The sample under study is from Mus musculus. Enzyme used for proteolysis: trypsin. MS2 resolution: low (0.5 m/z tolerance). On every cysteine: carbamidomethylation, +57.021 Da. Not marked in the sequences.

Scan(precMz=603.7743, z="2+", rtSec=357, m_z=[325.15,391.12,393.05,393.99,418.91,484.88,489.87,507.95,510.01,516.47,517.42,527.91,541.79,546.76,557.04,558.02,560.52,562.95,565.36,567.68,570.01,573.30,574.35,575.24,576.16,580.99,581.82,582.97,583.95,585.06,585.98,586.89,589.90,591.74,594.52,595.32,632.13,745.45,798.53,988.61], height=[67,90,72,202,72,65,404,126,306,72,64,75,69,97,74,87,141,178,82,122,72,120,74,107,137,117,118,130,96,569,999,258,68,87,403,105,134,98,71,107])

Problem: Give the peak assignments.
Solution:
y6	632.13
y7 +L	745.45
y9 +DQ	988.61
y10++ +M	560.52
b5	575.24
y3-H2O	325.15
precursor-H2O++	594.52

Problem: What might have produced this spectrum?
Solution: SMDQLDSSPAR, probability 98%

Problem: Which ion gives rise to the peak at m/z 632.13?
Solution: m/z 632.13 is assigned as y6, that is, the last 6 residues (DSSPAR), charge 1+.